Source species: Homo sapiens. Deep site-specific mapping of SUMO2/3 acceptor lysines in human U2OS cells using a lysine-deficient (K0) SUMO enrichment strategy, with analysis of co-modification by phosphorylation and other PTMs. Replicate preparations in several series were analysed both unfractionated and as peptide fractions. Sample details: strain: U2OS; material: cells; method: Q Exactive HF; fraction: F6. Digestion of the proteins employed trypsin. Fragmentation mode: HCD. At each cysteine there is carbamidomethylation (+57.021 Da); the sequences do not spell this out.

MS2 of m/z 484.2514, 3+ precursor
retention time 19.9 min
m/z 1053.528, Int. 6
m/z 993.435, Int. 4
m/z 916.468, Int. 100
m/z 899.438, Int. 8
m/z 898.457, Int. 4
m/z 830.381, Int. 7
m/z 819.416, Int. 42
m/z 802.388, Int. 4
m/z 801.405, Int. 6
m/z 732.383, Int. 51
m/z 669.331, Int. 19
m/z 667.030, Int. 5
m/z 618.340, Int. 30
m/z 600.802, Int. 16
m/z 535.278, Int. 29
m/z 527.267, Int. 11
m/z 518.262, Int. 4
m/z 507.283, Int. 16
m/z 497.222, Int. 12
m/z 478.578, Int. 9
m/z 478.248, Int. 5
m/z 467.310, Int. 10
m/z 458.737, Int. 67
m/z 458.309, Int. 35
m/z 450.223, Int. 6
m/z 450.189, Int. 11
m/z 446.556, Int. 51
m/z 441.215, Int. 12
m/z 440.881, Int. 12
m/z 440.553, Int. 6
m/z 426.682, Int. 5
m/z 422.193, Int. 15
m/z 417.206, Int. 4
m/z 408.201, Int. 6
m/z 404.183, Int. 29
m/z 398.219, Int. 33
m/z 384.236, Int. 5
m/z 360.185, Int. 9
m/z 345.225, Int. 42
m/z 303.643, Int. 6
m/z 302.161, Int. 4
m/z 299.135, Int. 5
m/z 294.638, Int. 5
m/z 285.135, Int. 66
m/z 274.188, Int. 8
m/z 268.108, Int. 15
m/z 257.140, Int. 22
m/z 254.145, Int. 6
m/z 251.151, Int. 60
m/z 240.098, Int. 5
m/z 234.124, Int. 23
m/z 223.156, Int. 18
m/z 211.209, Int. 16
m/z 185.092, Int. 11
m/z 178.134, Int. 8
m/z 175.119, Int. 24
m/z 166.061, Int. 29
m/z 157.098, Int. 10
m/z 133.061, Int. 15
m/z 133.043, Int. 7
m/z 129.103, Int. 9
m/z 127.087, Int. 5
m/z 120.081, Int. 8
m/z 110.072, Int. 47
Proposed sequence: LHFHPSNCLAVR (prob. 0.99)
Molecular formula: C64H99N21O16S | Mass error: +1.7 ppm | Backbone bonds with an ion: 11 of 11 | Protein match: Kelch-like protein 8 (KLHL8, Q9P2G9) | Location: 162-173 | Protein's organism: Homo sapiens | Measured neutral mass: 1449.732 Da
Interpreted peaks: 110.072: imm. H, 120.081: imm. F, 133.043: imm. C(cam), 157.098: internal-PS-CO, 175.119: y(1), 185.092: internal-PS, 223.156: a(2), 251.151: b(2), 257.140: internal-HF-CO, 274.188: y(2), 285.135: internal-HF, 299.135: internal-PSN, 345.225: y(3), 360.185: b(6)++, 398.219: b(3), 408.201: b(7)-H2O++, 417.206: b(7)++, 422.193: internal-HFH, 446.556: y(11)+++, 450.223: y(8)-NH3++, 458.309: y(4), 458.737: y(8)++, 478.248: precursor-H2O+++, 478.578: precursor-NH3+++, 497.222: b(8)++, 507.283: a(4), 518.262: y(9)-H2O++, 527.267: y(9)++, 535.278: b(4), 600.802: y(10)++, 618.340: y(5), 669.331: y(11)++, 732.383: y(6), 801.405: y(7)-H2O, 802.388: y(7)-NH3, 819.416: y(7), 898.457: y(8)-H2O, 899.438: y(8)-NH3, 916.468: y(8), 993.435: b(8), 1053.528: y(9)